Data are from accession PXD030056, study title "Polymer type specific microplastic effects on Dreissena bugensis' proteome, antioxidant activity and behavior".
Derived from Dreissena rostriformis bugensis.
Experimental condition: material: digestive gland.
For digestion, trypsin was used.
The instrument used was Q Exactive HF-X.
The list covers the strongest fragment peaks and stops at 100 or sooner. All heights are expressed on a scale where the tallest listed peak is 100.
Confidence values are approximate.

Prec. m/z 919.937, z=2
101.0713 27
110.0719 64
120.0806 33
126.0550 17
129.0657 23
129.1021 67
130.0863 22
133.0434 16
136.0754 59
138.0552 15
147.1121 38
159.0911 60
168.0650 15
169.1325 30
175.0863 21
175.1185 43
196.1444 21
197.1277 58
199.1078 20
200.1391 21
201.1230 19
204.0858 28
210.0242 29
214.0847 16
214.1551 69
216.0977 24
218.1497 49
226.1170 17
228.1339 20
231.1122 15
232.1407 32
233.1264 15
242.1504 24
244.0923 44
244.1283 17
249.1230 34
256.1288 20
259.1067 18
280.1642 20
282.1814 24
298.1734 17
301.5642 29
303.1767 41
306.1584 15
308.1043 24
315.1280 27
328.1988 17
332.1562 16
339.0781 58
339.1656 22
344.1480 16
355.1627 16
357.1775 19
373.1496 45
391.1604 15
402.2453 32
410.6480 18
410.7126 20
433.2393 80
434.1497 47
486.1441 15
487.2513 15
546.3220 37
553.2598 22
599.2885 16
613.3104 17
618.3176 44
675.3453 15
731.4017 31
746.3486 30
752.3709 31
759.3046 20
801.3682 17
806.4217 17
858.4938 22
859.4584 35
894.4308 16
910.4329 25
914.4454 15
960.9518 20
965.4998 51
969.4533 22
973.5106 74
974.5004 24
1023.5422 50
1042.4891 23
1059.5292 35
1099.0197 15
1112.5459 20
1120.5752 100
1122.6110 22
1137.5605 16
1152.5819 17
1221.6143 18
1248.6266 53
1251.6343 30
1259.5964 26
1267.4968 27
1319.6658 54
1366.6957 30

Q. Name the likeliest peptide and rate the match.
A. EFNEAQFNQLSEVAGR
Certainty: 99%

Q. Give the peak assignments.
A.
1120.58,y10
973.51,y9
1319.67,y12
1248.63,y11
373.15,b3-18
618.32,y6
175.12,y1
303.18,y3
859.46,y8
249.12,a2
120.08,imm. F
232.14,y2
402.25,y4
731.40,y7
101.07,imm. Q
315.13,internal NEA
228.13,internal VAG
357.18,internal EVAG
259.11,b2-18
487.25,y9^2+
391.16,b3

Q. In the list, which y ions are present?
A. y1, y2, y3, y4, y6, y7, y8, y9, y10, y11 and y12.

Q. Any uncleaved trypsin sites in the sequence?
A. Zero missed sites.

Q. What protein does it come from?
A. Dynein heavy chain (DPMN_023047, A0A9D4LNW8, Dreissena polymorpha), residues 380 to 395.

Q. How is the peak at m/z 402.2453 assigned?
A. It is y4 at m/z 402.2453: the last 4 residues (VAGR), charge 1+.